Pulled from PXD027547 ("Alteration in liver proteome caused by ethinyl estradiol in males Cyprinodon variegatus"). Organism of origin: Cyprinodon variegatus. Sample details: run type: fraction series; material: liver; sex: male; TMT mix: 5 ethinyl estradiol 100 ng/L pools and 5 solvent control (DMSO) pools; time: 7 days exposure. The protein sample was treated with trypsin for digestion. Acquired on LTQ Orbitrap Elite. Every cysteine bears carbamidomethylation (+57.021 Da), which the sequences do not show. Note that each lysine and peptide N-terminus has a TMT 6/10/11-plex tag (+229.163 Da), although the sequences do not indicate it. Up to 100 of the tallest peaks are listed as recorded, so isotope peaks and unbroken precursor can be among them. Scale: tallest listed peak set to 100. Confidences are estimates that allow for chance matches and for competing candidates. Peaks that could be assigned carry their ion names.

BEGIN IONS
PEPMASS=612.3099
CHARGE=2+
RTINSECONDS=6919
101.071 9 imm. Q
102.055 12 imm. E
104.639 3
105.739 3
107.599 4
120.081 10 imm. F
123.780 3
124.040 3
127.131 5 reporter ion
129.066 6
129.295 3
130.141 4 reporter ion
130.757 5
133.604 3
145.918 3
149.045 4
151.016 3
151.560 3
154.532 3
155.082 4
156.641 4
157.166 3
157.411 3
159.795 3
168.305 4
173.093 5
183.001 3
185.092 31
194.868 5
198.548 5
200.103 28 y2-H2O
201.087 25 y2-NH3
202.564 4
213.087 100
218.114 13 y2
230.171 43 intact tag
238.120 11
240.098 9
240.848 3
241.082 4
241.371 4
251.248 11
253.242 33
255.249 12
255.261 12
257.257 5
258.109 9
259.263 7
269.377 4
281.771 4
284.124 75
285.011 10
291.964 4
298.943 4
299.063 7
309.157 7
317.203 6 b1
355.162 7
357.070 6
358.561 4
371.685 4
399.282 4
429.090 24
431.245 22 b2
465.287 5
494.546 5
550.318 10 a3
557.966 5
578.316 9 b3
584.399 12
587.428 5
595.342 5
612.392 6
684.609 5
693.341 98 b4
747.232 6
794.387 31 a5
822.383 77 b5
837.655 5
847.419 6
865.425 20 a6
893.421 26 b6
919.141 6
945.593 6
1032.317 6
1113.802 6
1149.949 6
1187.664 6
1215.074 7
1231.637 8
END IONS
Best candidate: SNFDEALQA
Confidence in the match: 0.99
Mods: only the fixed ones | Molecular formula: C50[13C]4H83N12[15N]O19 | Calculated monoisotopic mass: 1222.6033 Da | Bond coverage: 7 of 8 | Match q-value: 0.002 | From protein: Protein disulfide-isomerase (A0A3Q2CL87) | Location: 31-39 | Precursor neutral mass: 1222.605 Da | Termini: one end was not made by the enzyme | Order not shown by the fragments: Q8-A9